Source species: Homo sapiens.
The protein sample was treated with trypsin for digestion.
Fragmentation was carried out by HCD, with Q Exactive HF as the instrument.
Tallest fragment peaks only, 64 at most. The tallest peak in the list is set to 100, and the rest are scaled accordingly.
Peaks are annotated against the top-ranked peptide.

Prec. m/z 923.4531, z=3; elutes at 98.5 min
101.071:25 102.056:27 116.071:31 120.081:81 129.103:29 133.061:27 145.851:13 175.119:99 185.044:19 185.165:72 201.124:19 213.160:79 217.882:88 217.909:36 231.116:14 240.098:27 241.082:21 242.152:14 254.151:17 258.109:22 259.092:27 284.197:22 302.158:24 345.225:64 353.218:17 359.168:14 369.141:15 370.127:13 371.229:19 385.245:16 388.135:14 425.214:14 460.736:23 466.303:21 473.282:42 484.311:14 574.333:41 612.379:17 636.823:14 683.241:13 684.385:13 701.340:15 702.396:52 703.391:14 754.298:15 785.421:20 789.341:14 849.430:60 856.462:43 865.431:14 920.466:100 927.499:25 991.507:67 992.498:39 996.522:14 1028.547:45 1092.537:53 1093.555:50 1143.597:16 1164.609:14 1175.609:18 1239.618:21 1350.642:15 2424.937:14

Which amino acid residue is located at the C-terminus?
Arginine (R)

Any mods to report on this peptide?
Yes. On the peptide: oxidation on M19.

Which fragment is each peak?
m/z 101.071: imm(Q)
m/z 102.056: imm(E)
m/z 120.081: imm(F)
m/z 175.119: y1
m/z 185.165: a2
m/z 201.124: SL internal
m/z 213.160: b2
m/z 240.098: EQ-H2O internal
m/z 241.082: EE-H2O internal
m/z 242.152: LQ internal
m/z 258.109: EQ internal
m/z 259.092: EE internal
m/z 284.197: b3
m/z 345.225: y3
m/z 353.218: b4-H2O
m/z 370.127: EEE-H2O internal
m/z 371.229: b4
m/z 388.135: EEE internal
m/z 425.214: y7²⁺
m/z 460.736: y8²⁺
m/z 466.303: b5-H2O
m/z 473.282: y4
m/z 484.311: b5
m/z 574.333: y5
m/z 612.379: b6
m/z 684.385: y6-H2O
m/z 702.396: y6
m/z 849.430: y7
m/z 856.462: y8-CH4SO
m/z 920.466: y8
m/z 927.499: y9-CH4SO
m/z 991.507: y9
m/z 996.522: b10-H2O
m/z 1028.547: y10-CH4SO
m/z 1092.537: y10
m/z 1143.597: b11
m/z 1239.618: y11
m/z 1350.642: y12-NH3

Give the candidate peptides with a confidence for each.
LVASLQDSSLEEEQFTAAM(ox)QTQGLR
Estimated confidence: 0.99
Lower-ranked matches: nothing close

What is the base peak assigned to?
m/z 920.466, ion y8, the last 8 residues (AMQTQGLR), charge 1+.